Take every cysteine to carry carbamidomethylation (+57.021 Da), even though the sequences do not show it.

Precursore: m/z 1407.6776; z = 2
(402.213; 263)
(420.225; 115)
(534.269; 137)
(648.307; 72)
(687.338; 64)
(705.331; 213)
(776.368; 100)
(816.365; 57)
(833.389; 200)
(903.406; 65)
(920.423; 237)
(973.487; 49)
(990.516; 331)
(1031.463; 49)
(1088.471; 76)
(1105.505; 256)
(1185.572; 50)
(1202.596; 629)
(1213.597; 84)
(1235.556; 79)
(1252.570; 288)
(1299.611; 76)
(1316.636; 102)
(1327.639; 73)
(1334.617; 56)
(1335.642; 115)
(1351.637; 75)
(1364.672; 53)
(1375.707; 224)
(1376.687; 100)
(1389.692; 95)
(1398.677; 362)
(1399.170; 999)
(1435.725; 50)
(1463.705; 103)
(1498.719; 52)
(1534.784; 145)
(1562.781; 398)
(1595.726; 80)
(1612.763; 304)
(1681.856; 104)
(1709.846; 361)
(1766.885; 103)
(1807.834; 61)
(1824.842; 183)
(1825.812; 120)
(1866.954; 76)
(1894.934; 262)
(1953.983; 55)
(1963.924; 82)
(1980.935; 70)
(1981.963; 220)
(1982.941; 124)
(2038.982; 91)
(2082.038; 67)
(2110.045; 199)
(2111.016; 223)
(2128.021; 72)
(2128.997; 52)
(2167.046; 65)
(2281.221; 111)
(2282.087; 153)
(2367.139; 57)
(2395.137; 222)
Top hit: SGPFGQIFRPDNFVFGQSGAGNNW[+15.9949]AK [likely]
Labelled peaks:
402.21  y3-H2O
420.23  y3
534.27  y4
648.31  y5
687.34  b7
705.33  y6
776.37  y7
816.37  y8-NH3
833.39  y8
903.41  y9-NH3
920.42  y9
973.49  b9-NH3
990.52  b9
1031.46  y10-NH3
1088.47  y11-NH3
1105.51  y11
1185.57  b11-NH3
1202.60  b11
1213.60  y22²⁺
1235.56  y12-NH3
1252.57  y12
1299.61  b12-NH3
1316.64  b12
1334.62  b25²⁺
1335.64  y24²⁺
1351.64  y13
1398.68  p-H2O²⁺
1399.17  p-NH3²⁺
1463.71  b13
1498.72  y14
1534.78  a14
1562.78  b14
1595.73  y15-NH3
1612.76  y15
1681.86  a15
1709.85  b15
1766.89  b16
1807.83  y17-NH3
1824.84  y17
1894.93  b17
1963.92  b18-H2O
1980.94  y18
1981.96  b18
2038.98  b19
2110.05  b20
2128.02  y19
2167.05  b21
2367.14  a23
2395.14  b23

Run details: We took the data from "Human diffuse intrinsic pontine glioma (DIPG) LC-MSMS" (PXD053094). Sampled organism(s): Homo sapiens. The sample: material: anti-Flag immunoprecipitate from whole-cell lysate; extract: Flag affinity pull-down, SDS-PAGE gel bands. The digesting enzyme was trypsin. The instrument was Q Exactive HF, and the fragmentation method was HCD.